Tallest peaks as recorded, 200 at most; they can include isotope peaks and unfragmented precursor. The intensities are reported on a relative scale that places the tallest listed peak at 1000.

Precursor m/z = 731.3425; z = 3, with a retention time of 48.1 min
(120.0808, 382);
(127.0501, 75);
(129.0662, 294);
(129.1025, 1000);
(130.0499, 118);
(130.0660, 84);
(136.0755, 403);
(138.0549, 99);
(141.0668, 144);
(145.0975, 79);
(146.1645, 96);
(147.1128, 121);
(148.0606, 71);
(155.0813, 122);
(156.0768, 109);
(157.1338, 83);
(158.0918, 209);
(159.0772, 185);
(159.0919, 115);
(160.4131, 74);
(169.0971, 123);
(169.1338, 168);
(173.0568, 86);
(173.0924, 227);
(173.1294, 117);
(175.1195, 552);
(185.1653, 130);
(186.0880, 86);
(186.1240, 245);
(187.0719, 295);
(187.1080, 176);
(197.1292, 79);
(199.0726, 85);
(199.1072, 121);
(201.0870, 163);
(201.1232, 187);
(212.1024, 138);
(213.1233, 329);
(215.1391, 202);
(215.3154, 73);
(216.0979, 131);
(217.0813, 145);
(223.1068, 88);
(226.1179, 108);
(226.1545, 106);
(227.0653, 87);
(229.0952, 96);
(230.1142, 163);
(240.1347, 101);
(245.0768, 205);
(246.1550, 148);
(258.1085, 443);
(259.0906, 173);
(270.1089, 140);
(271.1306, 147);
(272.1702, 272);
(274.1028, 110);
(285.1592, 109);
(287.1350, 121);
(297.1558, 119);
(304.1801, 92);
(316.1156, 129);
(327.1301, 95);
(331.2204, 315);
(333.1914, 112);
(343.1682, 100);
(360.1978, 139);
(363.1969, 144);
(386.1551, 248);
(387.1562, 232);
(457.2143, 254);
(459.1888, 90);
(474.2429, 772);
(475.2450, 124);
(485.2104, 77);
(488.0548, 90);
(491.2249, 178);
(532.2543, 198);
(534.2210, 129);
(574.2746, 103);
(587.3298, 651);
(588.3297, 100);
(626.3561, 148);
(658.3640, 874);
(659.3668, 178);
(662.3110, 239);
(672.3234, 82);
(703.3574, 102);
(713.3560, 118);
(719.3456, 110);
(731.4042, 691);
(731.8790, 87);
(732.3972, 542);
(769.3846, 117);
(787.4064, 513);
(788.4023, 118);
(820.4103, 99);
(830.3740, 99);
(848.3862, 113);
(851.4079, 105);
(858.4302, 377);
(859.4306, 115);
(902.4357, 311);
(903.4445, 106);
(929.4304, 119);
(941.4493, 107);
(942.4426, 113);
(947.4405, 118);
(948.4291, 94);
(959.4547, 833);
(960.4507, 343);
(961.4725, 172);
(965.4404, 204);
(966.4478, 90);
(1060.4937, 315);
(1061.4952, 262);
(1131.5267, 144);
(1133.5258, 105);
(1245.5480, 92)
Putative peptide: AGEEFGKEVNATGDEAINNAR
Certainty: very high
Modifications: none
Calculated monoisotopic mass: 2191.0142 Da
Error: -3.9 ppm
Cleavages seen: 17 of 20
Observed mass: 2191.006 Da
Residues whose order the peaks leave open: A1-G2, E4-F5, G6-K7
Marked peaks: 120.0808 imm(F) | 129.0662 b2 | 141.0668 int(TG-H2O) | 145.0975 int(AT-CO) | 155.0813 int(AT-H2O) | 158.0918 y1-NH3 | 159.0772 int(TG) | 173.0568 int(GD) | 173.0924 int(AT) | 175.1195 y1 | 186.0880 int(NA) | 186.1240 int(GK) | 187.0719 int(GE) | 201.0870 int(EA) | 217.0813 int(DE-CO) | 227.0653 int(DE-H2O) | 229.0952 int(NN) | 230.1142 a3 | 245.0768 int(DE) | 246.1550 y2 | 258.1085 b3 | 259.0906 int(EE) | 274.1028 int(TGD) | 287.1350 int(NAT) | 316.1156 int(GEE) | 333.1914 int(FGK) | 343.1682 y3-NH3 | 360.1978 y3 | 457.2143 y4-NH3 | 474.2429 y4 | 475.2450 y4+i | 534.2210 b5 | 587.3298 y5 | 588.3297 y5+i | 658.3640 y6 | 659.3668 y6+i | 719.3456 b7 | 787.4064 y7 | 830.3740 b8-H2O | 848.3862 b8 | 902.4357 y8 | 903.4445 y8+i | 929.4304 b9-H2O | 941.4493 y9-H2O | 947.4405 b9 | 959.4547 y9 | 960.4507 y9+i | 965.4404 b19-NH3^2 | 1060.4937 y10 | 1061.4952 y10+i | 1131.5267 y11

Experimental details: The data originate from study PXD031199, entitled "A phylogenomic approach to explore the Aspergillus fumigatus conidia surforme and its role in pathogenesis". Trypsin shaving of the conidial surface of four Aspergillus species (A. fumigatus, A. fischeri, A. oerlinghausenensis, A. lentulus) in resting and swollen (4 h germinated) conidia. The aim is to find surface proteins unique to A. fumigatus. Three biological replicates per species. Recorded for this sample: material: conidial surface peptides (trypsin shaving); medium: potato dextrose agar. Proteolysis was carried out with trypsin. The peptides were measured on Q Exactive HF.